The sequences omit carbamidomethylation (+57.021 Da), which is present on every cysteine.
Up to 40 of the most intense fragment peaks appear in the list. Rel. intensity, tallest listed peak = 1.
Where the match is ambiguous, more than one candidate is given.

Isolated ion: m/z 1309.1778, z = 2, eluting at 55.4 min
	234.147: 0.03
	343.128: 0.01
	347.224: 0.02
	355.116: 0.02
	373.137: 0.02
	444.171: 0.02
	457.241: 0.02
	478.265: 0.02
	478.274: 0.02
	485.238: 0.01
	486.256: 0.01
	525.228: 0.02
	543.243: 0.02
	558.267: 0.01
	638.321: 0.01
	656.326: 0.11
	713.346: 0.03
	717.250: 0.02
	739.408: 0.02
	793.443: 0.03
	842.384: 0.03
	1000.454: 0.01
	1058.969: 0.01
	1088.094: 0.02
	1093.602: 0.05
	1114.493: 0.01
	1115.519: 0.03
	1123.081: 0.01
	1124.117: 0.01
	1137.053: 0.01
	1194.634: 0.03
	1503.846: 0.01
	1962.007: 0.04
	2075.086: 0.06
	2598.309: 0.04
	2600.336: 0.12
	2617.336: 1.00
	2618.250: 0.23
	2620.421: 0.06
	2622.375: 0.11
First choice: EDQAVLGEGTNPVLTSNVTTLMLSK
Confidence: 0.99
Chemical formula: C111H189N29O41S; Monoisotopic mass: 2616.3316 Da; Bonds covered: 14 of 24; Protein: SusF/SusE family outer membrane protein (D1632_09155, A0A3M7LAJ1); Measured neutral mass: 2616.341 Da; Cleavage: one end was not made by the enzyme; Residues whose order the peaks leave open: E1-Q3, G9-T10, P12-L14, S16-V18, T19-L21, S24-K25
Annotated peaks:
m/z 234.15: y2
m/z 347.22: y3
m/z 373.14: b3
m/z 444.17: b4
m/z 478.27: y4
m/z 525.23: b5-H2O
m/z 543.24: b5
m/z 638.32: b6-H2O
m/z 656.33: b6
m/z 713.35: b7
m/z 793.44: y7
m/z 842.38: b8
m/z 1000.45: b10
m/z 1093.60: y10
m/z 1114.49: b11
m/z 1194.63: y11
m/z 1503.85: y14
m/z 1962.01: y19
m/z 2075.09: y20
m/z 2617.34: p

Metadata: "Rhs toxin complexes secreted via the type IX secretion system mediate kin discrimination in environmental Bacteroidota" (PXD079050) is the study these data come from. The origin of the sample is Chryseobacterium nematophagum. Sample conditions: material: culture supernatant (secreted proteins); time: overnight culture; extract: TCA precipitation. The proteins were cleaved with trypsin. For these measurements the instrument was timsTOF HT.